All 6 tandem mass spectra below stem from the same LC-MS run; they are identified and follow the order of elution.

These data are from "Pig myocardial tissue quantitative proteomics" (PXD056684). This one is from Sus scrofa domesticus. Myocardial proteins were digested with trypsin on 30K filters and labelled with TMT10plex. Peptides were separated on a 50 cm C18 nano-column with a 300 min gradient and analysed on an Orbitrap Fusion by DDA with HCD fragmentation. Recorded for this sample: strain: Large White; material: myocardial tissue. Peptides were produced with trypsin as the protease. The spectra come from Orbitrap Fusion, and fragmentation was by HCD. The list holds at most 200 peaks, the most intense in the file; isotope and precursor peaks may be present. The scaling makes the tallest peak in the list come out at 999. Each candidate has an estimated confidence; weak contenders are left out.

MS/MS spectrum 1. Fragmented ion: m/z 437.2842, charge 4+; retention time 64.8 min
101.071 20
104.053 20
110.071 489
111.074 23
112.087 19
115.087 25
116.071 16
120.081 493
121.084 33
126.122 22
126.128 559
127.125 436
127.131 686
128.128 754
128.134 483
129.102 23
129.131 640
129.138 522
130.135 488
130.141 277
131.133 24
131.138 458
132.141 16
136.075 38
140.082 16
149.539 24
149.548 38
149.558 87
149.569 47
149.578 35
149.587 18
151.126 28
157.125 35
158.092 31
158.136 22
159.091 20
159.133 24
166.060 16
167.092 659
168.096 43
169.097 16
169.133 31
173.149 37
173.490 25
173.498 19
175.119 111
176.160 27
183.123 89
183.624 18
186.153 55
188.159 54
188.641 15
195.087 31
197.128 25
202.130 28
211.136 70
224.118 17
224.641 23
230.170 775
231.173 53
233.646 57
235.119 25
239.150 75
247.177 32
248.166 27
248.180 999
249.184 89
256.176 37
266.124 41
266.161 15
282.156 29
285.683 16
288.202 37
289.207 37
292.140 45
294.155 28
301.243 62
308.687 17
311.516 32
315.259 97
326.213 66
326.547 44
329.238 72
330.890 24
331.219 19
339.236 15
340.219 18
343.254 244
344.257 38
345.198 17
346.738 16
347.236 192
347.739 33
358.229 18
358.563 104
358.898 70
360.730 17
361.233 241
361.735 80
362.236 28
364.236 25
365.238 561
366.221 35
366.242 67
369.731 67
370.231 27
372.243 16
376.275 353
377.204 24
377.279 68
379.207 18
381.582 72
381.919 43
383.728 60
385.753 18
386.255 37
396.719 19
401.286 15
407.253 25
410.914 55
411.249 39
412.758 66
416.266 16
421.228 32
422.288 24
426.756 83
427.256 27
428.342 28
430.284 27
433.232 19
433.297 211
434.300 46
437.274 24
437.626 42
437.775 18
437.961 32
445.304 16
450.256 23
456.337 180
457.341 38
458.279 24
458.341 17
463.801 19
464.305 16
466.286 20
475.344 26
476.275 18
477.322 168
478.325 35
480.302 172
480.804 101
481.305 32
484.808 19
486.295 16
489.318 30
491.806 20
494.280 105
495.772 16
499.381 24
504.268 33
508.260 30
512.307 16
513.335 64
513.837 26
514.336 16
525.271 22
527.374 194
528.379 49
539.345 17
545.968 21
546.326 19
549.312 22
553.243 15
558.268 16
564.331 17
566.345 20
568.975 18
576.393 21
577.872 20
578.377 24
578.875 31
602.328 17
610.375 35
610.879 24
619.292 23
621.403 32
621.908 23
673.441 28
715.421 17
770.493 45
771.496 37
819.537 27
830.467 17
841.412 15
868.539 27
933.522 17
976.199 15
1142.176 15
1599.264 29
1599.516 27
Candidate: [+229.1629]-LLAH[+57.0215]VRPPVTK[+229.1629] (probable, 90%)
Interpreted peaks:
110.071,imm(H)
111.074,imm(H)+i
112.087,imm(R-17)
126.122,tag reporter
126.128,tag reporter
127.125,tag reporter
127.131,tag reporter
128.128,tag reporter
128.134,tag reporter
129.131,tag reporter
129.138,tag reporter
130.135,tag reporter
130.141,tag reporter
131.133,tag reporter
131.138,tag reporter
132.141,tag reporter+i
188.641,y1^2
230.170,whole tag
231.173,whole tag+i
315.259,a1
326.213,b6^3
326.547,b6^3+i
343.254,b1
344.257,b1+i
358.563,b7^3
358.898,b7^3+i
361.233,b4^2
361.735,b4^2+i
362.236,b4^2+2i
376.275,y1
377.279,y1+i
379.207,internal-LAH[+57.0215]
385.753,y5^2
407.253,y8^3
428.342,a2
450.256,internal-H[+57.0215]VR
456.337,b2
457.341,b2+i
458.341,b2+2i
463.801,y6^2
464.305,y6^2+i
477.322,y2
478.325,y2+i
480.302,b6-17^2
480.804,b6-17^2+i
481.305,b6-17^2+2i
499.381,a3
513.335,y7^2
513.837,y7^2+i
514.336,y7^2+2i
527.374,b3
528.379,b3+i
576.393,y3
610.375,y8^2
610.879,y8^2+i
673.441,y4
770.493,y5
771.496,y5+i

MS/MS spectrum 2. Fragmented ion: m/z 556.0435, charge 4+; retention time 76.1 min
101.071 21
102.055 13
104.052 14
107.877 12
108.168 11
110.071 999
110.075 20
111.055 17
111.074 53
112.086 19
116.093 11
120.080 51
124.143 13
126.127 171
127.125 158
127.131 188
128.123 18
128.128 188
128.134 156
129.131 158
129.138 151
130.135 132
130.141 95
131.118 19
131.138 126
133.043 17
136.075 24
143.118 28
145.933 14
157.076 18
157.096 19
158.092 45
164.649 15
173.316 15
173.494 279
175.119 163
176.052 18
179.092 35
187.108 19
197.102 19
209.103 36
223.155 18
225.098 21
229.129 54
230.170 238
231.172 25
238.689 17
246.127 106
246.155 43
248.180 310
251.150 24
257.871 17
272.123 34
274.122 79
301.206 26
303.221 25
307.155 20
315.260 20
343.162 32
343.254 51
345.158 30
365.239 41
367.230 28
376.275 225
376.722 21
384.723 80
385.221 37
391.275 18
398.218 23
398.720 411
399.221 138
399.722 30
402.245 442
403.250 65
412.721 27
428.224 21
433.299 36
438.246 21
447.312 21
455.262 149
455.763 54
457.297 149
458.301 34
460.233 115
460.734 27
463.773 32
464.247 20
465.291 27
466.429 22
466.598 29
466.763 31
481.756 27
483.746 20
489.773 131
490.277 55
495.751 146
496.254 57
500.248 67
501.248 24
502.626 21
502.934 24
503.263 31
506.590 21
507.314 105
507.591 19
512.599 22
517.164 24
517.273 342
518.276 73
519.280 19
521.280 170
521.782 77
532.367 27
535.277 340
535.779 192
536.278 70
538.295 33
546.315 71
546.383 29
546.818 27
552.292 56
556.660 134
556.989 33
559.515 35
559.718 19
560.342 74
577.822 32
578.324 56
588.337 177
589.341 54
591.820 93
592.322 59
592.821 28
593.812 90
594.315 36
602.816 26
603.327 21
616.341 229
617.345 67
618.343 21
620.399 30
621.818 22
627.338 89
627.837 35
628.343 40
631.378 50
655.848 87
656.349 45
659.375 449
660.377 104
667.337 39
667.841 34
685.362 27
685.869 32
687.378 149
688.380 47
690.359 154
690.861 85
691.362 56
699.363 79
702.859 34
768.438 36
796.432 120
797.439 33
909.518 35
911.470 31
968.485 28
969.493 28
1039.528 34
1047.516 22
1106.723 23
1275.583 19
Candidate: [+229.1629]-INMAHLC[+57.0215]IAGSHAVN[+0.9840]GVAR (confident, 99%)
Interpreted peaks:
104.052,imm(M)
110.071,imm(H)
111.074,imm(H)+i
112.086,imm(R-17)
126.127,tag reporter
127.125,tag reporter
127.131,tag reporter
128.123,tag reporter
128.128,tag reporter
128.134,tag reporter
129.131,tag reporter
129.138,tag reporter
130.135,tag reporter
130.141,tag reporter
131.138,tag reporter
133.043,imm(C(cam))
157.096,internal-GV
158.092,y1-17
175.119,y1
197.102,internal-SH-28
209.103,internal-AH
223.155,internal-HL-28
225.098,internal-SH
229.129,y2-17
230.170,whole tag
231.172,whole tag+i
246.127,internal-LC[+57.0215]-28
246.155,y2
251.150,internal-HL
272.123,internal-VN[+0.9840]G
274.122,internal-LC[+57.0215]
315.260,a1
343.162,internal-AVN[+0.9840]G
343.254,b1
345.158,internal-C[+57.0215]IA
398.720,b5^2
399.221,b5^2+i
399.722,b5^2+2i
402.245,y4
403.250,y4+i
412.721,y8^2
455.262,b6^2
455.763,b6^2+i
457.297,b2
458.301,b2+i
500.248,y5-17
501.248,y5-17+i
517.273,y5
518.276,y5+i
519.280,y5+2i
535.277,b7^2
535.779,b7^2+i
536.278,b7^2+2i
560.342,a3
588.337,b3
589.341,b3+i
591.820,b8^2
592.322,b8^2+i
592.821,b8^2+2i
616.341,y6
617.345,y6+i
618.343,y6+2i
627.338,b9^2
627.837,b9^2+i
628.343,b9^2+2i
631.378,a4
655.848,b10^2
656.349,b10^2+i
659.375,b4
660.377,b4+i
687.378,y7
688.380,y7+i
690.359,b11-18^2
690.861,b11-18^2+i
691.362,b11-18^2+2i
699.363,b11^2
768.438,a5
796.432,b5
797.439,b5+i
909.518,b6
911.470,y9
968.485,y10
969.493,y10+i
1039.528,y11

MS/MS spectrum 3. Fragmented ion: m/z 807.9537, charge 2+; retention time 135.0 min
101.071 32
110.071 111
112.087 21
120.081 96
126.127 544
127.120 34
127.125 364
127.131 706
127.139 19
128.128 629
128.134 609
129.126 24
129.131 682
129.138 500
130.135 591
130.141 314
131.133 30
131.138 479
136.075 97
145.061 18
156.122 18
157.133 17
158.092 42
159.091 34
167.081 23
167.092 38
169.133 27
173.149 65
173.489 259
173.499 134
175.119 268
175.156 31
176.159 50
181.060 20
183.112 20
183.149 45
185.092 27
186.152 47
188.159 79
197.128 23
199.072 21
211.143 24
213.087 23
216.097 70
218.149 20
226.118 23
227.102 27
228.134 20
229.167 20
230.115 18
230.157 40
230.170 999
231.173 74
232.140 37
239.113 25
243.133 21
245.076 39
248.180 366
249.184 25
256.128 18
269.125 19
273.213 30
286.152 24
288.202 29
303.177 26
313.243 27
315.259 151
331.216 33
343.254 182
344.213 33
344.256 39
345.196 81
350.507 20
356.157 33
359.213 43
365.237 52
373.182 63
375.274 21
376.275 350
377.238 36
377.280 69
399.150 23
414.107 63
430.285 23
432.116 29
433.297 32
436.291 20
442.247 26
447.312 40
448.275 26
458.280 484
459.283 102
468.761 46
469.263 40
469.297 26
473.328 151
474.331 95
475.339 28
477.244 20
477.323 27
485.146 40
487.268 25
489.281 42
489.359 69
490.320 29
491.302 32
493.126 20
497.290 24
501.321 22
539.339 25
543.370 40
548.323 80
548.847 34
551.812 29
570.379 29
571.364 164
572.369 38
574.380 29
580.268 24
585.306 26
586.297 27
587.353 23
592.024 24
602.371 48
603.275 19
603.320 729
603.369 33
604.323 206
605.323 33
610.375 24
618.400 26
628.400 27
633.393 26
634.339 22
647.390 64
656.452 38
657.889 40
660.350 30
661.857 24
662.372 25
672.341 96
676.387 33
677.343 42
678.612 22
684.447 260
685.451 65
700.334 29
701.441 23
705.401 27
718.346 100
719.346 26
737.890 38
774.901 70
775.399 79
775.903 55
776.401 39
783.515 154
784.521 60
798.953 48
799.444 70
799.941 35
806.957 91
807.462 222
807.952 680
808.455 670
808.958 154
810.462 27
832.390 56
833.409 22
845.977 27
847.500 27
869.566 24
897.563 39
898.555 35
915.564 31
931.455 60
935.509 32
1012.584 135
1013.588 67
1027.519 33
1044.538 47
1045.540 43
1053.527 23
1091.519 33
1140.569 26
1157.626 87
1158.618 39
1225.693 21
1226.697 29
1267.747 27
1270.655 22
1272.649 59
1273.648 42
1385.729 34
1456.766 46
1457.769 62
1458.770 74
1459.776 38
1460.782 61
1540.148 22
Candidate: [+229.1629]-IDILVNN[+0.9840]GGVSQR (confident, 99%)
Interpreted peaks:
101.071,imm(Q)
112.087,imm(R-17)
126.127,tag reporter
127.120,tag reporter
127.125,tag reporter
127.131,tag reporter
127.139,tag reporter
128.128,tag reporter
128.134,tag reporter
129.126,tag reporter
129.131,tag reporter
129.138,tag reporter
130.135,tag reporter
130.141,tag reporter
131.133,tag reporter
131.138,tag reporter
158.092,y1-17
175.119,y1
230.170,whole tag
231.173,whole tag+i
286.152,y2-17
303.177,y2
315.259,a1
343.254,b1
344.256,b1+i
373.182,y3-17
430.285,a2
458.280,b2
459.283,b2+i
489.281,y4
543.370,a3
571.364,b3
572.369,b3+i
585.306,y6-18
586.297,y6-17
603.320,y6
604.323,y6+i
605.323,y6+2i
656.452,a4
684.447,b4
685.451,b4+i
700.334,y7-18
718.346,y7
719.346,y7+i
783.515,b5
784.521,b5+i
798.953,precursor-18^2
799.444,precursor-17^2
799.941,precursor-17^2+i
807.952,precursor^2
808.455,precursor^2+i
808.958,precursor^2+2i
832.390,y8
869.566,a6
897.563,b6
931.455,y9
1012.584,b7
1013.588,b7+i
1027.519,y10-17
1044.538,y10
1045.540,y10+i
1157.626,y11
1225.693,b10
1226.697,b10+i
1272.649,y12
1273.648,y12+i

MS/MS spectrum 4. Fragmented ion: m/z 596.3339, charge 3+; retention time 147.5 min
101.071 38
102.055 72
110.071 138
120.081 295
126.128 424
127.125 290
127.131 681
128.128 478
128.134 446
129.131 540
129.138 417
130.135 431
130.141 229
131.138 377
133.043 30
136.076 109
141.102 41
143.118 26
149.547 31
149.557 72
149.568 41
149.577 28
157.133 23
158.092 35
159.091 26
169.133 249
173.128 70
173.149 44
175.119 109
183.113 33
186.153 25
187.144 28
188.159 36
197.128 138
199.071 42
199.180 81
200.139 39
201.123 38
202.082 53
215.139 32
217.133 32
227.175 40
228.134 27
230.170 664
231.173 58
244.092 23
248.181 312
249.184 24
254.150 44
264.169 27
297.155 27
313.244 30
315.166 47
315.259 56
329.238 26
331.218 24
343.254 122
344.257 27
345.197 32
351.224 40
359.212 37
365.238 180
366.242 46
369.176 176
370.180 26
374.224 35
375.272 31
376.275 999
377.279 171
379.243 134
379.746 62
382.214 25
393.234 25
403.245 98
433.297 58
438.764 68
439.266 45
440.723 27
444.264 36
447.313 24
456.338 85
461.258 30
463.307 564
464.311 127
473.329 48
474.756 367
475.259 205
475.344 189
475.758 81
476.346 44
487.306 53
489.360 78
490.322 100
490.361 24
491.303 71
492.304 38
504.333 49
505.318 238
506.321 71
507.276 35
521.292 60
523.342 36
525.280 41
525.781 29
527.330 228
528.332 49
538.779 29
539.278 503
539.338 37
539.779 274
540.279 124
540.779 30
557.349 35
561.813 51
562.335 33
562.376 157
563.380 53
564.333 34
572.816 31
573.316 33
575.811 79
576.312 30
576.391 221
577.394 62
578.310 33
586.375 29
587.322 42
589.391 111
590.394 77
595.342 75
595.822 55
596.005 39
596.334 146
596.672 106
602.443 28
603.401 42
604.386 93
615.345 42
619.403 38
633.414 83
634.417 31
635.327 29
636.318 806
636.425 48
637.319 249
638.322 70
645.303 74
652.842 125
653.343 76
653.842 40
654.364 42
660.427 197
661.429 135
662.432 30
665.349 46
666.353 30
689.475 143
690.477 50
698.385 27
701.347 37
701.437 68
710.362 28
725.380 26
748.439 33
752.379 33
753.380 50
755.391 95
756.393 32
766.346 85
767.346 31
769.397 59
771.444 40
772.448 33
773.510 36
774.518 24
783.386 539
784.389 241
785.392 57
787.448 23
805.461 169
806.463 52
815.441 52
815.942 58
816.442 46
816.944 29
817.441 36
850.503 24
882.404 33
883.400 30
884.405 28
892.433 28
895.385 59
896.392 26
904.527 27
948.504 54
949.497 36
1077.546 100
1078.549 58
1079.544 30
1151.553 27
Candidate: [+229.1629]-GSFDFPVGDAVSK[+229.1629] picked at isotope +3 (probable, 90%)
Interpreted peaks:
120.081,imm(F)
126.128,tag reporter
127.125,tag reporter
127.131,tag reporter
128.128,tag reporter
128.134,tag reporter
129.131,tag reporter
129.138,tag reporter
130.135,tag reporter
130.141,tag reporter
131.138,tag reporter
230.170,whole tag
231.173,whole tag+i
244.092,internal-GDA
254.150,internal-PVG
369.176,internal-PVGD
370.180,internal-PVGD+i
374.224,b2
376.275,y1
377.279,y1+i
463.307,y2
464.311,y2+i
521.292,b3
539.278,internal-PVGDAV
540.279,internal-PVGDAV+i
562.376,y3
563.380,y3+i
633.414,y4
634.417,y4+i
636.318,b4
637.319,b4+i
638.322,b4+2i
748.439,y5
755.391,a5
756.393,a5+i
783.386,b5
784.389,b5+i
785.392,b5+2i
787.448,y6-18
805.461,y6
806.463,y6+i
904.527,y7
1151.553,b9

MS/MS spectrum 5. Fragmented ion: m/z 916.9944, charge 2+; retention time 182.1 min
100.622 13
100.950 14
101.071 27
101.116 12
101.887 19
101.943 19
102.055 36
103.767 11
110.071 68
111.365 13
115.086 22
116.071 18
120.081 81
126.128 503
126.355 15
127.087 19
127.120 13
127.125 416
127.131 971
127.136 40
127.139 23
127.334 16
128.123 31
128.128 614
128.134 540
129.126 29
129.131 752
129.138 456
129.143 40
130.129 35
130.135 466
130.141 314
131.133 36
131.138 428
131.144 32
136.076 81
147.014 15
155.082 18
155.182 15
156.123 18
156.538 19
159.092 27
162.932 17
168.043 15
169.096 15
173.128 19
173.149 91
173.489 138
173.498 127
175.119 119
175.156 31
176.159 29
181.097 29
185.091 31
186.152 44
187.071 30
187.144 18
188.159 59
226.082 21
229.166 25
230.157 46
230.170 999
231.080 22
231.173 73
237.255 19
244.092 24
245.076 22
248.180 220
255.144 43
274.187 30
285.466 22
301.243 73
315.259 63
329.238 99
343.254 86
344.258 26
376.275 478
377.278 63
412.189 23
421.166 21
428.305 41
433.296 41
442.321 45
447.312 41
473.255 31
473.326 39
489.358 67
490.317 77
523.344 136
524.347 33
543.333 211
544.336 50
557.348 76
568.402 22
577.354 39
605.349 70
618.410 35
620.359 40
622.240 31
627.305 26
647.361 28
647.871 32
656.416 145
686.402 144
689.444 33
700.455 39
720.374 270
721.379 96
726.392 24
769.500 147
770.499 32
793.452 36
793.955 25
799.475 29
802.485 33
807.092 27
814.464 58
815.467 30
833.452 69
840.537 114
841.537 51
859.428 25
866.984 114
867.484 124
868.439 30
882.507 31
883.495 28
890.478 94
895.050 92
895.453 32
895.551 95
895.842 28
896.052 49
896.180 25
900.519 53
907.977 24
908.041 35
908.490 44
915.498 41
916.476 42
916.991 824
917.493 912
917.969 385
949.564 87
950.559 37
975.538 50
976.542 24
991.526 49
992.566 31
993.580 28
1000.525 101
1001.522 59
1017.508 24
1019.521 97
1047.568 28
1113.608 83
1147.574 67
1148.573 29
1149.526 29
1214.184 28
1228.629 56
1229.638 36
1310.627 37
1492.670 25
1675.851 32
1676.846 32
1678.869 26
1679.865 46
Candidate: [+229.1629]-FK[+100.0160]DLGEQYFK[+229.1629] (probable, 90%)
Interpreted peaks:
101.071,imm(Q)
102.055,imm(E)
120.081,imm(F)
126.128,tag reporter
127.120,tag reporter
127.125,tag reporter
127.131,tag reporter
127.136,tag reporter
127.139,tag reporter
128.123,tag reporter
128.128,tag reporter
128.134,tag reporter
129.126,tag reporter
129.131,tag reporter
129.138,tag reporter
129.143,tag reporter
130.129,tag reporter
130.135,tag reporter
130.141,tag reporter
131.133,tag reporter
131.138,tag reporter
131.144,tag reporter
136.076,imm(Y)
230.170,whole tag
231.173,whole tag+i
376.275,y1
377.278,y1+i
523.344,y2
524.347,y2+i
577.354,a2
605.349,b2
686.402,y3
720.374,b3
721.379,b3+i
814.464,y4
815.467,y4+i
833.452,b4
890.478,b5
907.977,precursor-18^2
908.490,precursor-17^2
916.991,precursor^2
917.493,precursor^2+i
991.526,a6
1000.525,y6
1001.522,y6+i
1019.521,b6
1113.608,y7
1147.574,b7
1148.573,b7+i
1228.629,y8
1229.638,y8+i
1310.627,b8

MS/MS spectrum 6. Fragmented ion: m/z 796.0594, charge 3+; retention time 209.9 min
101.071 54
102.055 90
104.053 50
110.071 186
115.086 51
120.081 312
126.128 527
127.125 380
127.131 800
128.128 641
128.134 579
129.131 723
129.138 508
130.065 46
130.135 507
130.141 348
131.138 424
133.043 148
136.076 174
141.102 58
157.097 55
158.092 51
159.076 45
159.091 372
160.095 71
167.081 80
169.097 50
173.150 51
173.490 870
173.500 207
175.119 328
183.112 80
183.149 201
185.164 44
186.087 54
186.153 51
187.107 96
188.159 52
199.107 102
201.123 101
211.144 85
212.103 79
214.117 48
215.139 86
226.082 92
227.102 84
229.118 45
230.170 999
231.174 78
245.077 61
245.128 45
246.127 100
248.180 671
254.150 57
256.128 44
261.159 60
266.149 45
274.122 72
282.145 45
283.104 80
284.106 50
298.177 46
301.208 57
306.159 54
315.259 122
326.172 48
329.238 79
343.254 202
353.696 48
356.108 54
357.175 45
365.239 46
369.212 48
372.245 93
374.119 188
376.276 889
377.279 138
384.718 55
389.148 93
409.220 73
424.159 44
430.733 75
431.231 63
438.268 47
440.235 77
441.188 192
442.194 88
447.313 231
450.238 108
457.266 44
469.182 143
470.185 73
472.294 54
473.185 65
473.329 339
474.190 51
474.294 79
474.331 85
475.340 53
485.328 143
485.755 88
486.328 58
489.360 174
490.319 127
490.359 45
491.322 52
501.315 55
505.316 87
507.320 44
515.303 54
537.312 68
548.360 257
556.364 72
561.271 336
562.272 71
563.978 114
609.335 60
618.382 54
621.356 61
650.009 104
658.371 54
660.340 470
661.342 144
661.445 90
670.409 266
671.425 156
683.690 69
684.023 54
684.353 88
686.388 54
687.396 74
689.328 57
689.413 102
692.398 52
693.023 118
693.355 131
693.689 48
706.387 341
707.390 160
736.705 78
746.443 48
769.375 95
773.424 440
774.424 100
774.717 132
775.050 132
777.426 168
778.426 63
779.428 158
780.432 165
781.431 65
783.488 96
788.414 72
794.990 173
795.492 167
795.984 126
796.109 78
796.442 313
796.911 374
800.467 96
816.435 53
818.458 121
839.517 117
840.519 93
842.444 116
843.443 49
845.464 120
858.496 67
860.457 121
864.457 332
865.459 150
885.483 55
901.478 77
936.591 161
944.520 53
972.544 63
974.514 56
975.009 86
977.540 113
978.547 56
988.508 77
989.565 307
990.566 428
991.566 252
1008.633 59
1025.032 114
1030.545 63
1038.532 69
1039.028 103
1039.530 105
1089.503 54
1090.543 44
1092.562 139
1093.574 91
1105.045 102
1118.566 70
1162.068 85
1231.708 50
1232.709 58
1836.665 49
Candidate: [+229.1629]-TDDVISC[+57.0215]C[+57.0215]LDLSAPSISFR picked at isotope +1 (confident, 99%)
Interpreted peaks:
120.081,imm(F)
126.128,tag reporter
127.125,tag reporter
127.131,tag reporter
128.128,tag reporter
128.134,tag reporter
129.131,tag reporter
129.138,tag reporter
130.135,tag reporter
130.141,tag reporter
131.138,tag reporter
133.043,imm(C(cam))
158.092,y1-17
175.119,y1
230.170,whole tag
231.174,whole tag+i
353.696,y6^2
409.220,y3
561.271,b3
562.272,b3+i
609.335,y5
660.340,b4
661.342,b4+i
706.387,y6
707.390,y6+i
773.424,b5
774.424,b5+i
777.426,y7
778.426,y7+i
842.444,b6-18
843.443,b6-18+i
860.457,b6
864.457,y8
865.459,y8+i
977.540,y9
978.547,y9+i
1092.562,y10
1093.574,y10+i